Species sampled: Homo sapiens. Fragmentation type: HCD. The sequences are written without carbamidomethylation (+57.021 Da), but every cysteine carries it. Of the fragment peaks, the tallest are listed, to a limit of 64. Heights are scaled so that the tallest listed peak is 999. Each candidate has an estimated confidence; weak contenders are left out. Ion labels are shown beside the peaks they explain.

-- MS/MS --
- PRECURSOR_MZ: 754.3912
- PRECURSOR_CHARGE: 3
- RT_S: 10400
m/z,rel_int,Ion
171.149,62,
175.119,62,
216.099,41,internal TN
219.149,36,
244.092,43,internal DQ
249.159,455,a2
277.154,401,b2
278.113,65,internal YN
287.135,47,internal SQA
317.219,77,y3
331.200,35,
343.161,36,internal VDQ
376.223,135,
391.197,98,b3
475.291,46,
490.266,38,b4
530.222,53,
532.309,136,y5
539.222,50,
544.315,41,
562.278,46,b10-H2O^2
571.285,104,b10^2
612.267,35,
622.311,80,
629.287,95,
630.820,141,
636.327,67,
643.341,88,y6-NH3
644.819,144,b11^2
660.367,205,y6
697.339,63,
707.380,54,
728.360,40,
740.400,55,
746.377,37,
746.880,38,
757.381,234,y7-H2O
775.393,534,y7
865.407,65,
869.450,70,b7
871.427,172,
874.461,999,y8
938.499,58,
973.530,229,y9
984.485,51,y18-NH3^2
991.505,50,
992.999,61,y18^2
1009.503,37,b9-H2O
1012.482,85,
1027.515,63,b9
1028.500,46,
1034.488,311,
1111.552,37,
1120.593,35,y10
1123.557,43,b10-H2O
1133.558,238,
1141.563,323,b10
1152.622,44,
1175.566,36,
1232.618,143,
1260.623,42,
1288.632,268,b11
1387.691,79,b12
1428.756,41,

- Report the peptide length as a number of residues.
  The peptide has 20 residues.

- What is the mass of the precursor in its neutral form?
  In daltons, 2260.152, from (m/z − 1.00728) × 3.

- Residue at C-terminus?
  Lysine, K.

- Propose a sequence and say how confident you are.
  LYNVLHEGTNFVVDQSQAVK
How sure: 0.99
Close rivals: none found